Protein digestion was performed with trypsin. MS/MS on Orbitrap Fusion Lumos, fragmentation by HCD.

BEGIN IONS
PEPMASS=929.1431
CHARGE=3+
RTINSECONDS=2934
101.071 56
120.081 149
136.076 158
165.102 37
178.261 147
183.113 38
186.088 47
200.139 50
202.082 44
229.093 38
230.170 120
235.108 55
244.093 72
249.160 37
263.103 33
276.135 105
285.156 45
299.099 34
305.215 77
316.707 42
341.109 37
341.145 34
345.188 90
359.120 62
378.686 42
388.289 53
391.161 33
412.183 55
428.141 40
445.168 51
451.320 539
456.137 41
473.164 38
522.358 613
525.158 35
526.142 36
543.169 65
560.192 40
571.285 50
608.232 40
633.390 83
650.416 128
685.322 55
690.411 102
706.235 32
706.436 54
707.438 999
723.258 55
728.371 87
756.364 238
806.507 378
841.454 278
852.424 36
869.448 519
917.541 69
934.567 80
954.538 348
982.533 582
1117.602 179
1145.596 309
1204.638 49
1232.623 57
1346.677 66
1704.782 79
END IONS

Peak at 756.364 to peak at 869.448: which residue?
Peak-to-peak difference 113.084; matches leucine or isoleucine (L/I), residue mass 113.084.

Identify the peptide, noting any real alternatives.
TSRPENAIIYSNNEDFQVGQAK(+304.21)
Confidence in the match: 99%

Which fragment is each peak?
101.071	Q immonium
120.081	F immonium
136.076	Y immonium
186.088	int(NA)
202.082	int(SN)
229.093	int(NN)
235.108	int(DF-CO)
244.093	int(EN)
263.103	int(DF)
276.135	int(FQ)
285.156	int(QVG)
305.215	intact tag
341.109	int(NED-H2O)
341.145	int(PEN)
345.188	b3
359.120	int(NED)
378.686	b7^2
391.161	int(DFQ)
412.183	int(PENA)
445.168	int(SNNE)
451.320	y1
473.164	int(NNED)
522.358	y2
571.285	b5
633.390	y3-NH3
650.416	y3
685.322	b6
690.411	y4-NH3
707.438	y4
728.371	a7
756.364	b7
806.507	y5
841.454	a8
852.424	b8-NH3
869.448	b8
917.541	y6-NH3
934.567	y6
954.538	a9
982.533	b9
1117.602	a10
1145.596	b10
1204.638	a11
1232.623	b11
1346.677	b12
1704.782	b15

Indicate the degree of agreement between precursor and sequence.
Referenced to the computed m/z of 929.1407, the error is +2.6 ppm.

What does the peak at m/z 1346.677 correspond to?
Peak at m/z 1346.677, assigned b12: the first 12 residues (TSRPENAIIYSN), charge 1+.

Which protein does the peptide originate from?
Transketolase (Tkt, P40142), residues 472 to 493.